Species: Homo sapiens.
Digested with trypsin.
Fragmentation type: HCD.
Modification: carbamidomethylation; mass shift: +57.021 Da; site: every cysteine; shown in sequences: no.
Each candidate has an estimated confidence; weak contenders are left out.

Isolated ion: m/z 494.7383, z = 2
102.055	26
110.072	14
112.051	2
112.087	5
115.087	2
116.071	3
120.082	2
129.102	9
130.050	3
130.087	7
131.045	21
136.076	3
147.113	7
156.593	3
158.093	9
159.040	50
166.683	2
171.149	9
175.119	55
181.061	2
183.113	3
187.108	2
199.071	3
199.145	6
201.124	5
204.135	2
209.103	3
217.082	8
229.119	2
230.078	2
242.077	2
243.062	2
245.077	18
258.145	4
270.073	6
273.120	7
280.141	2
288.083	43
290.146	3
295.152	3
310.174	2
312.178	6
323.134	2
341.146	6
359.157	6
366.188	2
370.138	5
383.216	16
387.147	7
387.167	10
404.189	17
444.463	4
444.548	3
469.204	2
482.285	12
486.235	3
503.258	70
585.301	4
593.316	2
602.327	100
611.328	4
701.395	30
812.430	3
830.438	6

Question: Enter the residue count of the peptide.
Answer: A total of 8 residues.

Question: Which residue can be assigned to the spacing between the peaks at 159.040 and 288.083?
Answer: The observed gap, 129.043, agrees with the residue mass of glutamate (E), 129.043.

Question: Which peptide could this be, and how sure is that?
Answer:
1) (carb)-DEVVVNDR (0.99)

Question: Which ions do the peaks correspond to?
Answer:
ion	m/z
imm(E)	102.055
imm(R-NH3)	112.087
a1	131.045
y1-NH3	158.093
b1	159.040
internal VV-CO	171.149
y1	175.119
internal VV	199.145
internal EV-CO	201.124
internal EV	229.119
internal ND	230.078
b2-H2O	270.073
y2-NH3	273.120
b2	288.083
y2	290.146
a3	359.157
y3-NH3	387.167
y3	404.189
y4-NH3	486.235
y4	503.258
y5-NH3	585.301
y5	602.327
y6	701.395
y7-H2O	812.430
y7	830.438

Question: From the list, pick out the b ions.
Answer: b1 and b2.

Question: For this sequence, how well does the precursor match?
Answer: Calculation gives m/z 494.7383, hence an error of -0.1 ppm.

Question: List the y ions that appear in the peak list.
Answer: y1, y2, y3, y4, y5, y6 and y7.